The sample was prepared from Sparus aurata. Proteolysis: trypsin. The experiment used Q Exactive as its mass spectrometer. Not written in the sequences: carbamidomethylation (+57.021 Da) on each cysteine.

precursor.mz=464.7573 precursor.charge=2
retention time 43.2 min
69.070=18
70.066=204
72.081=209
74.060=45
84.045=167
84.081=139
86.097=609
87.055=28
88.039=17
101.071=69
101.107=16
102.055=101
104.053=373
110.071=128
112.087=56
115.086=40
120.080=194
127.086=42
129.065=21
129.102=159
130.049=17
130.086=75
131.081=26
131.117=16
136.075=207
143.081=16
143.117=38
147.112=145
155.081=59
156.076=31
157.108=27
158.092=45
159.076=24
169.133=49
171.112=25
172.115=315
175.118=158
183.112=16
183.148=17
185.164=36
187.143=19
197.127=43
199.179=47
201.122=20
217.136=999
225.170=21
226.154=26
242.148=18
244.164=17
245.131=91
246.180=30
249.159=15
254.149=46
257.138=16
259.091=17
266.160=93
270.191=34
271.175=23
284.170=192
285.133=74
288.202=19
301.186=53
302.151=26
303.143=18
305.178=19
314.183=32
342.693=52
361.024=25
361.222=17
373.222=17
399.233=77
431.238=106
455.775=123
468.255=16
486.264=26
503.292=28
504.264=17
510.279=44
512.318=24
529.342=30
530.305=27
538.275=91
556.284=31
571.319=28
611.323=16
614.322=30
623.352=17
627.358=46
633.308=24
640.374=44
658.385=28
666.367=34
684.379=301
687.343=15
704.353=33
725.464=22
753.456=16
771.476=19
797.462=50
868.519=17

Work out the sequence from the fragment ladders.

The precursor is at m/z 464.7573, its charge is 2+, and its neutral mass is 927.500 Da.

y ions read from the C-terminal end; the starting point is water plus a proton (19.018):
y1 147.112: +128.094 = K
y2 284.170: +137.058 = H
y3 431.238: +147.068 = F
y4 530.305: +99.067 = V
y5 627.358: +97.053 = P
y6 684.379: +57.021 = G
y7 797.462: +113.083 = L/I
Remainder from the last y ion to MH+: 131.05 = M

b series read N-terminus first; origin at a proton (1.007):
b2 245.131: +244.124 = perhaps F + P, or L/I + M (order unknown)
b3 302.151: +57.020 = G

Assigned peptide MIGPVFHK, theoretical mass 927.500 Da. The steps do not tell L from I, so the letters chosen there are not shown by the ladders.

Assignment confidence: secure
Peak annotations:
147.112: y1
284.170: y2
431.238: y3
530.305: y4
627.358: y5
314.183: y5(2+)
684.379: y6
342.693: y6(2+)
797.462: y7
399.233: y7(2+)
245.131: b2
302.151: b3
129.102: y1-H2O
130.086: y1-NH3
266.160: y2-H2O
217.136: a2
127.086: internal GP-CO
143.117: internal IG-CO
155.081: internal GP
169.133: internal PV-CO
171.112: internal IG
197.127: internal PV
254.149: internal GPV
257.138: internal FH-CO
285.133: internal FH
70.066: immonium P
72.081: immonium V
84.081: immonium K-NH3
86.097: immonium L/I
101.107: immonium K
104.053: immonium M
110.071: immonium H
120.080: immonium F